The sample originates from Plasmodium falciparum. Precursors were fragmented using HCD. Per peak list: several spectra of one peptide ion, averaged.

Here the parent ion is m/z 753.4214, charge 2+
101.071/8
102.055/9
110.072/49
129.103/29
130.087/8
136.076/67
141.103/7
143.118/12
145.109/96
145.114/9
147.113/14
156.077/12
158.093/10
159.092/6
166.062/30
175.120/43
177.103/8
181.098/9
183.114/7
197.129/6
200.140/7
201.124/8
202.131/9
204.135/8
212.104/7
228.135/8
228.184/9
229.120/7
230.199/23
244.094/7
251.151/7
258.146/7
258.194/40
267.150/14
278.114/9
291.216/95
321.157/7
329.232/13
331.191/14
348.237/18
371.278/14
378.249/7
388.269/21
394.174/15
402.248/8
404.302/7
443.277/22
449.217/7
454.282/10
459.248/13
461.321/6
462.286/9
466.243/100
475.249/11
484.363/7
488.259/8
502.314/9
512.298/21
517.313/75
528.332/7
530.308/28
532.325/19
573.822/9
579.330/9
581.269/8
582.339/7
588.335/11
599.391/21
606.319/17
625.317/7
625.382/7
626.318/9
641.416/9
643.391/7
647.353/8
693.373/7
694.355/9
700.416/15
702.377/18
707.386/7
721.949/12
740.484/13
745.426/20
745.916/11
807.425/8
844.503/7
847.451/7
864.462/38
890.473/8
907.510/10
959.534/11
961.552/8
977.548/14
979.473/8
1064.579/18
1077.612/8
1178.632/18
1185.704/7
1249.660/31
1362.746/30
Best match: [+144.1021]-WQFLNGVPEK[+144.1021]
Certainty: confident, 99%
Modified residues: an iTRAQ 4-plex tag on the N-terminus and an iTRAQ 4-plex tag on K10; Theoretical neutral mass: 1504.8282 Da; Intensity explained: 23%; Cleavages seen: 6 of 9; Order taken from the database: L4-G6, P8-E9
Assigned peaks: 101.071 (imm. Q), 102.055 (imm. E), 145.109 (tag ion), 159.092 (imm. W), 291.216 (y1), 331.191 (b1), 402.248 (y2-H2O), 459.248 (b2), 517.313 (y3), 579.330 (y9-H2O++), 588.335 (y9++), 606.319 (b3), 702.377 (b4-NH3), 890.473 (b6)